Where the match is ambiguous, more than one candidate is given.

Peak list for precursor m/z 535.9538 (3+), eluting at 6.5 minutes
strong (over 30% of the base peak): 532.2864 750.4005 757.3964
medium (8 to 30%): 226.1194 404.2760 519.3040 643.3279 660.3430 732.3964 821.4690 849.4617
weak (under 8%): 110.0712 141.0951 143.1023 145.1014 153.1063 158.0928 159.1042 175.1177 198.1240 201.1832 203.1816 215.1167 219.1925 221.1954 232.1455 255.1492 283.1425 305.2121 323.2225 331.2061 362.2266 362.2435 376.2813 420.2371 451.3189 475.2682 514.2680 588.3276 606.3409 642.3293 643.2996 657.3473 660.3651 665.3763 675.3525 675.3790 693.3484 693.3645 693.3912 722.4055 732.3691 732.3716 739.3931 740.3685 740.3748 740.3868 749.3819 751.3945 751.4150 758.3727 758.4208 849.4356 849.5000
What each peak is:
ion	m/z
y1-NH3	158.0928
y1	175.1177
internal PQ-CO	198.1240
y2-NH3	215.1167
internal PQ	226.1194
internal PQG	283.1425
cleaved tag	305.2121
y3	331.2061
a1	376.2813
b1	404.2760
y5	475.2682
y6-H2O	514.2680
b2	519.3040
y6	532.2864
b3-H2O	588.3276
b3	606.3409
y7-H2O	642.3293
y7-NH3	643.3279
y7	660.3430
a4	665.3763
b4-H2O	675.3525
b4	693.3645
b5-H2O	732.3716
y8-H2O	739.3931
y8-NH3	740.3685
b5	750.4005
y8	757.3964
a6	821.4690
b6	849.4617
First choice: [iTRAQ8plex]-VDSSGVPQGGSVGR
Chance of being right: 99%
PTMs: an iTRAQ 8-plex tag on the N-terminus; Calculated monoisotopic mass: 1604.8425 Da; Bond coverage: 11 of 13; Measured neutral mass: 1604.840 Da; Order not fixed by the main ion series: G10-S11, V12-G13

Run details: The analysed material came from Arachis hypogaea. Conditions of this sample: run type: fraction series; material: shell; extract: high-pH reversed-phase peptide fraction; itraq channels: mixed treatment conditions. The proteins were cleaved with trypsin. The peptides were measured on TripleTOF 5600.